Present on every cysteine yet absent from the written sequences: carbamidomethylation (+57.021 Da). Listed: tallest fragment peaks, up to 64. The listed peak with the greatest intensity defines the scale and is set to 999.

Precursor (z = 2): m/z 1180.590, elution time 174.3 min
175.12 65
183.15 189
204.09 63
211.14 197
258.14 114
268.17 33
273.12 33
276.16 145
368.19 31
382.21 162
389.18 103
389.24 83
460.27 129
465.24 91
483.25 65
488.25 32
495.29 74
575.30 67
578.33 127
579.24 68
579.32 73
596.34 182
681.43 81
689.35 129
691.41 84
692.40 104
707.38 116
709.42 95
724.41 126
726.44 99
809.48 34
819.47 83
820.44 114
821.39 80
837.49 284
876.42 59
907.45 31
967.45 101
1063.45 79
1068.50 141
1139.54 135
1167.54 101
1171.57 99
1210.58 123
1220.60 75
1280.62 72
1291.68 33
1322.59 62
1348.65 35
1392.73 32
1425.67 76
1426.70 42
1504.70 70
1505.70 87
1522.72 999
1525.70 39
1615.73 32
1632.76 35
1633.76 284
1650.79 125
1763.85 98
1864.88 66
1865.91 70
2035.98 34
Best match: LPIGNTIQPSQAATFMNDAIEK at M+1 - fairly high, 90%
Chemical formula: C103H167N27O34S; Monoisotopic mass: 2358.1889 Da; Intensity explained: 76%; Backbone bonds with an ion: 16 of 21; Protein: U4/U6 small nuclear ribonucleoprotein Prp3 (PRPF3, O43395); Species: Homo sapiens; Neutral mass: 2359.165 Da (M+1 peak)
What each peak is:
  1522.72 y14
  837.49 b8
  1633.76 y15-NH3
  211.14 b2
  183.15 a2
  596.34 b6
  382.21 internal PIGN
  276.16 y2
  1068.50 y9
  1139.54 y10
  460.27 y4
  689.35 y6
  578.33 b6-H2O
  1650.79 y15
  1210.58 y11
  820.44 b8-NH3
  258.14 y2-H2O
  692.40 b7-NH3
  967.45 y8
  1171.57 precursor-NH3 2+
  1763.85 y16
  709.42 b7
  1505.70 y14-NH3
  691.41 b7-H2O
  819.47 b8-H2O
  389.24 y3
  681.43 a7
  1425.67 y13
  495.29 b5
  579.32 b6-NH3
  1504.70 y14-H2O
  575.30 y5
  1864.88 y17
  483.25 internal PIGNT
  1632.76 y15-H2O
  2035.98 y19
  1291.68 b13
  268.17 internal PIG
  273.12 internal GNT
  1392.73 b14

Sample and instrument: The analysed material came from Homo sapiens. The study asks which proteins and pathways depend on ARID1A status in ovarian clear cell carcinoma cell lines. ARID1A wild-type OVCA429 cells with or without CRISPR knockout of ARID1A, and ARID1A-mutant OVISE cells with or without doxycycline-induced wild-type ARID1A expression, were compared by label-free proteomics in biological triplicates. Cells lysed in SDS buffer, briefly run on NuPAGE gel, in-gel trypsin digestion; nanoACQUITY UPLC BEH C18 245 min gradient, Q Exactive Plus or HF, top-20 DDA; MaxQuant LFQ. The sample: strain: OVISE; material: cultured cells; genotype: ARID1A mutant with tet-inducible wild-type ARID1A; treatment: doxycycline (ARID1A induction); dose: 1 µg/ml; time: 96 h; medium: RPMI 1640 with 10% fetal calf serum. Digestion: trypsin. Fragmentation: HCD.